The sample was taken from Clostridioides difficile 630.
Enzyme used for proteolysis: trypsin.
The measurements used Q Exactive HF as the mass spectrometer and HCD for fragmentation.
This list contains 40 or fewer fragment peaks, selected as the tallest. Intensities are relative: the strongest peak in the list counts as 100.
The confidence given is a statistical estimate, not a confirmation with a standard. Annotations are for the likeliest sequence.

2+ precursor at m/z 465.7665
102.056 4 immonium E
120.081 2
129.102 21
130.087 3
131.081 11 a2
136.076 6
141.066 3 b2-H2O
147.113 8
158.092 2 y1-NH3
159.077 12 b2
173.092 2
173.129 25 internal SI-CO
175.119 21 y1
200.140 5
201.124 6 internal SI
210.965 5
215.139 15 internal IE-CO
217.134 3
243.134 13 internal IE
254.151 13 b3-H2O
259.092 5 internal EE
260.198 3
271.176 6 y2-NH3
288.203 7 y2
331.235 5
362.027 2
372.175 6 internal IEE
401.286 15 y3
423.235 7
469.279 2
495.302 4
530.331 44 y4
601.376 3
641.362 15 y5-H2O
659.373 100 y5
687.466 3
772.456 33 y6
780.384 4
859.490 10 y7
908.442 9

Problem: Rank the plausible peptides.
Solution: ASIEEIIR 99%

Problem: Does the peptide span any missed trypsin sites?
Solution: None.

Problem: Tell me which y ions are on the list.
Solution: y1, y2, y3, y4, y5, y6 and y7.